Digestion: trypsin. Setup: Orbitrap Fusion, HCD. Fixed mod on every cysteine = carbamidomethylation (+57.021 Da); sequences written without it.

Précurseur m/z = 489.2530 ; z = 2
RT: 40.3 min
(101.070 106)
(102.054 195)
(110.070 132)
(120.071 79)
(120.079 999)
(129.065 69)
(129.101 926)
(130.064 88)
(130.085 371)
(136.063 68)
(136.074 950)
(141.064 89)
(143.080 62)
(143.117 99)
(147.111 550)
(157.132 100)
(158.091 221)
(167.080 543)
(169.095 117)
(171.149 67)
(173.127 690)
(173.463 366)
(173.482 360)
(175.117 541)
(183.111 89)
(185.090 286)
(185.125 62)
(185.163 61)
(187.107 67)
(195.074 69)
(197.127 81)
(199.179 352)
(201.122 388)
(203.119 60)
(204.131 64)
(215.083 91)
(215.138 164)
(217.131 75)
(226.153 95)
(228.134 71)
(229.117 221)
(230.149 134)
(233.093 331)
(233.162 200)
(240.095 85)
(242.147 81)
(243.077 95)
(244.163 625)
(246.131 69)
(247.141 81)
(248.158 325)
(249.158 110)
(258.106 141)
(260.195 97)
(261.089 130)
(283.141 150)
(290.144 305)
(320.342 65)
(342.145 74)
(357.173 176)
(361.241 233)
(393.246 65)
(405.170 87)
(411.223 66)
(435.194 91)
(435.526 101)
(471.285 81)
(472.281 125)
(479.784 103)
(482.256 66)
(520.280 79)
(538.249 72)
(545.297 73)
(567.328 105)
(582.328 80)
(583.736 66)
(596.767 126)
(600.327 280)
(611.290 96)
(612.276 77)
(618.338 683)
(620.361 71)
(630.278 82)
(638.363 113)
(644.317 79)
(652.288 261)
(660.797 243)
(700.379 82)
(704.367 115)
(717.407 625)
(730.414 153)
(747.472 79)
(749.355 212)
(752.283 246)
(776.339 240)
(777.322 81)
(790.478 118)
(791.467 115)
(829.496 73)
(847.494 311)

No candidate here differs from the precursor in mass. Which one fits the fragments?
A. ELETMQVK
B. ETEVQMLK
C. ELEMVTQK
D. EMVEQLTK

D: EMVEQLTK.

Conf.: probable
Ion assignments: 129.101 y1-H2O | 618.338 y5 | 717.407 y6 | 147.111 y1 | 130.085 y1-NH3 | 233.093 a2 | 248.158 y2 | 600.327 y5-H2O | 361.241 y3 | 102.054 a1 | 357.173 int(VEQ) | 230.149 y2-H2O | 261.089 b2 | 101.070 immonium Q | 243.077 b2-H2O | 700.379 y6-NH3 | 471.285 y4-H2O | 342.145 b3-H2O
Likely interfering peptide: KGVAINFVK (2+, m/z 488.30): 393.246 y3 | 730.414 b7 | 790.478 y7 | 847.494 y8